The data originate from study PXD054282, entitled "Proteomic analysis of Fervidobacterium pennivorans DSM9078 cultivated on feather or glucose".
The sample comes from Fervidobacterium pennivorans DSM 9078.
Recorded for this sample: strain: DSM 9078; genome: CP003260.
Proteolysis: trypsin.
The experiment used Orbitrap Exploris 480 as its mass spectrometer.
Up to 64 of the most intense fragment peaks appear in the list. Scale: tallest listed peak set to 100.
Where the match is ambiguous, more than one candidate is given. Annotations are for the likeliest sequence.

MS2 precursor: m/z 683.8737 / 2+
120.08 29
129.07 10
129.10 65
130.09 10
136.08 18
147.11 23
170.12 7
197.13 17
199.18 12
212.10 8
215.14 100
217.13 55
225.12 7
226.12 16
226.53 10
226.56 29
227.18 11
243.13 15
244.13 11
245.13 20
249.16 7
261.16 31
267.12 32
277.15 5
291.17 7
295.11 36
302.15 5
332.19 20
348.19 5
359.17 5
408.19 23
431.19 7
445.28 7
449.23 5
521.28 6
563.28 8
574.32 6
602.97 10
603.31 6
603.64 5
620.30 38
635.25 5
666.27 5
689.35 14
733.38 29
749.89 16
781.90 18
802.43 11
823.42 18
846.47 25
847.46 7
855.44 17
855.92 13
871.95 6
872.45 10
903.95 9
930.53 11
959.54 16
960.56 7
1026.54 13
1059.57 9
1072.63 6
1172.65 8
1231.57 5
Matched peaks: y1 +K 147.11 | y3 +SG 291.17 | y4 +G 348.19 | y5 +T 449.23 | y7 +GG 563.28 | y8 +G 620.30 | y9 +I 733.38 | y10 +L 846.47 | y11 +I 959.54 | y12 +I 1072.63 | b2 +MY 295.11 | b3 +I 408.19 | b4 +I 521.28 | y1-H2O 129.10 | y1-NH3 130.09 | a2 267.12 | Y immonium 136.08
Peptide: MYIILIGGGTGSGK - high
Modified residues: none | Explained intensity: 34% | Bond coverage: 10 of 13 | Protein match: Uridine kinase (Ferpe_0500, H9UAU5) | Observed mass: 1365.733 Da
Looks chimeric with: EIPFGEGM[Oxidation]LEKLDEIANK (3+), giving b2 243.13 | y2 261.16 | y3 332.19 | y4 445.28 | y5 574.32 | y6 689.35 | y7 802.43 | y8 930.53 | y9 1059.57 | y10 1172.65